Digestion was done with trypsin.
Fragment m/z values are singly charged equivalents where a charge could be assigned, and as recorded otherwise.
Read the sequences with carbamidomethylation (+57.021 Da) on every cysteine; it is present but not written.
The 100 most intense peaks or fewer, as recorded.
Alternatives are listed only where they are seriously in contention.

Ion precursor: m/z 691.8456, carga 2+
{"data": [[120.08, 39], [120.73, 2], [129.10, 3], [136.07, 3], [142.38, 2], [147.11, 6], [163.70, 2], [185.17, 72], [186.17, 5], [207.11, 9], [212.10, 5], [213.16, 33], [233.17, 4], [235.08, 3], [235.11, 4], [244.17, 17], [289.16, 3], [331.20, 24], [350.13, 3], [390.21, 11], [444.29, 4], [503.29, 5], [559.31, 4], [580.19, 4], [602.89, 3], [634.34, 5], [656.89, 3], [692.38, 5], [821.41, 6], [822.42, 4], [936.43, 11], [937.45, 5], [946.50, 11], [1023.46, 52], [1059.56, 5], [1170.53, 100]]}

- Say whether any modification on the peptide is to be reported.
  The answer is no.

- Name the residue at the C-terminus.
  Lysine (K)

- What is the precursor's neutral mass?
  Subtract 1.00728 from the m/z and multiply the result by 2: 1381.677 Da.

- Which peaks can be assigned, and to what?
  147.11 y1 +K; 244.17 y2 +P; 331.20 y3 +S; 559.31 y5 +DI; 821.41 y7 +FD; 936.43 y8 +D; 1023.46 y9 +S; 1170.53 y10 +F; 213.16 b2 +VI; 129.10 y1-H2O; 185.17 a2; 207.11 int(FS-CO); 235.11 int(FS); 350.13 int(FSD); 120.08 imm F; 186.17 a2 13C

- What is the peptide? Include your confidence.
  VIFSDFDDISPK (confidence 0.99)

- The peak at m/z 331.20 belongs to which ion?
  Ion: y3. m/z: 331.20. Corresponds to the last 3 residues (SPK), charge 1+.

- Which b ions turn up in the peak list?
  b2.

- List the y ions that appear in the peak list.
  y1, y2, y3, y5, y7, y8, y9 and y10.